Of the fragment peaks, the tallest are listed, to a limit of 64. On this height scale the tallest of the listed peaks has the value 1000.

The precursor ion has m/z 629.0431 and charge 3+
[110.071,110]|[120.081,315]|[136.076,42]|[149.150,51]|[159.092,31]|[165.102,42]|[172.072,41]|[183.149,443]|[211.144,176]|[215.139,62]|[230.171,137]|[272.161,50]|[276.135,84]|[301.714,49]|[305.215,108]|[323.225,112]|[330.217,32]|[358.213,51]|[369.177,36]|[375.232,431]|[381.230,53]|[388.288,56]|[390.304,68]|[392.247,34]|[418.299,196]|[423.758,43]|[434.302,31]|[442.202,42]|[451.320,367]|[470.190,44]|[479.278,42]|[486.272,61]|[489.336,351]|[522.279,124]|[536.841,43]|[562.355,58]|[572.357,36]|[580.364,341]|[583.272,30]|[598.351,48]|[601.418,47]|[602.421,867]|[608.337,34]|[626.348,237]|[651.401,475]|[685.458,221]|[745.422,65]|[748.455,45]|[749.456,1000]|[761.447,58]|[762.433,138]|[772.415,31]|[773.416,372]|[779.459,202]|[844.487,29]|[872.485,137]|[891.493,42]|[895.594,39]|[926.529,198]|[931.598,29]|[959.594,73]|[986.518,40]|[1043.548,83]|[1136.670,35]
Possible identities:
- [+304.2071]-IALM[+15.9949]PLFQAEK[+304.2071]	0.99
Modified residues: a TMTpro tag on the N-terminus, oxidation on M4 and a TMTpro tag on K11
Molecular formula: C75[13C]14H147N15[15N]4O22S
Monoisotopic mass: 1884.1040 Da
Mass error: +1.8 ppm
Backbone bonds with an ion: 9 of 10
Residues whose order the peaks leave open: P5-L6
Peaks accounted for:
m/z 120.081: imm F
m/z 183.149: internal PL-CO
m/z 211.144: internal PL
m/z 276.135: internal FQ
m/z 305.215: tag ion
m/z 358.213: internal PLF
m/z 381.230: y4-H2O(2+)
m/z 390.304: a1
m/z 418.299: b1
m/z 451.320: y1
m/z 486.272: internal PLFQ
m/z 489.336: b2
m/z 562.355: y2-H2O
m/z 580.364: y2
m/z 602.421: b3
m/z 651.401: y3
m/z 685.458: b4-CH4SO
m/z 749.456: b4
m/z 761.447: y4-H2O
m/z 762.433: y4-NH3
m/z 779.459: y4
m/z 895.594: b6-CH4SO
m/z 926.529: y5
m/z 931.598: a6
m/z 959.594: b6
m/z 1136.670: y7

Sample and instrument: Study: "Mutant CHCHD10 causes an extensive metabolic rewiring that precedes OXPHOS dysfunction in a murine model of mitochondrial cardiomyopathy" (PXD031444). Source species: Mus musculus. Conditions of this sample: material: heart. enzyme=trypsin. MS/MS on Orbitrap Fusion Lumos, fragmentation by HCD.